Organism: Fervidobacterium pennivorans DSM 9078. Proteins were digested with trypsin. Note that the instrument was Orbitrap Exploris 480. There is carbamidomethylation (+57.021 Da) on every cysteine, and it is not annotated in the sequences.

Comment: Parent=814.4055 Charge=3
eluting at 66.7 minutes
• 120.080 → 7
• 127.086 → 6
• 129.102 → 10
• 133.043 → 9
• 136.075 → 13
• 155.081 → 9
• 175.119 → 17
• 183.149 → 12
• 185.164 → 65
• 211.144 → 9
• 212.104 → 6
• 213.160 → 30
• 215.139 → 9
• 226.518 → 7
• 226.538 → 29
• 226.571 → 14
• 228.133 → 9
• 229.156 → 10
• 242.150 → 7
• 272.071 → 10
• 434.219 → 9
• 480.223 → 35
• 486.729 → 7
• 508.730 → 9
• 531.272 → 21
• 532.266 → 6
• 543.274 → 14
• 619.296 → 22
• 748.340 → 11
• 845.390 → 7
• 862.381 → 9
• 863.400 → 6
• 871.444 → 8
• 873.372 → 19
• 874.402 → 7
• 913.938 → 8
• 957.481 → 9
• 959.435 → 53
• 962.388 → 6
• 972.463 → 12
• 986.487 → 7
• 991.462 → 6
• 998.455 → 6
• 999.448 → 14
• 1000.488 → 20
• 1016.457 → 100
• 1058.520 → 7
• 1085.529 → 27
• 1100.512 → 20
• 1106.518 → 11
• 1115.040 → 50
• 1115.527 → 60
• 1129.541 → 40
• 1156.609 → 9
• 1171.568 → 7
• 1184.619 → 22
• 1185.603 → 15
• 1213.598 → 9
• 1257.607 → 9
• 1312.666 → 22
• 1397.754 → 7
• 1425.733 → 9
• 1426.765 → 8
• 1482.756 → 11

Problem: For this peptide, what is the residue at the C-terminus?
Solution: R = arginine.

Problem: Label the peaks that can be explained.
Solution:
m/z 175.119: y1
m/z 434.219: y3
m/z 619.296: y5
m/z 748.340: y6
m/z 862.381: y7
m/z 959.435: y8
m/z 480.223: y8++
m/z 1016.457: y9
m/z 508.730: y9++
m/z 1129.541: y10
m/z 1257.607: y11
m/z 1000.488: y17++
m/z 1115.040: y20++
m/z 1171.568: y21++
m/z 213.160: b2
m/z 957.481: b9
m/z 1085.529: b10
m/z 543.274: b10++
m/z 1184.619: b11
m/z 1312.666: b12
m/z 1425.733: b13
m/z 1482.756: b14
m/z 998.455: y9-H2O
m/z 1106.518: y20-NH3++
m/z 185.164: a2
m/z 1156.609: a11
m/z 1397.754: a13
m/z 127.086: internal GP-CO
m/z 155.081: internal GP
m/z 212.104: internal PN
m/z 228.133: internal QV
m/z 242.150: internal QL

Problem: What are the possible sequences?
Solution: VLGGDIRDMQVQLGPNEGQQMR (confidence 99%)

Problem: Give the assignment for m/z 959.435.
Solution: m/z 959.435 = y8; the last 8 residues (PNEGQQMR), charge 1+.

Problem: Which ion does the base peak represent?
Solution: m/z 1016.457 is identified as y9, representing the last 9 residues (GPNEGQQMR), charge 1+.

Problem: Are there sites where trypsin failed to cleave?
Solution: It contains 1, located after R7.

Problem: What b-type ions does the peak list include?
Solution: b2, b9, b10, b11, b12, b13 and b14.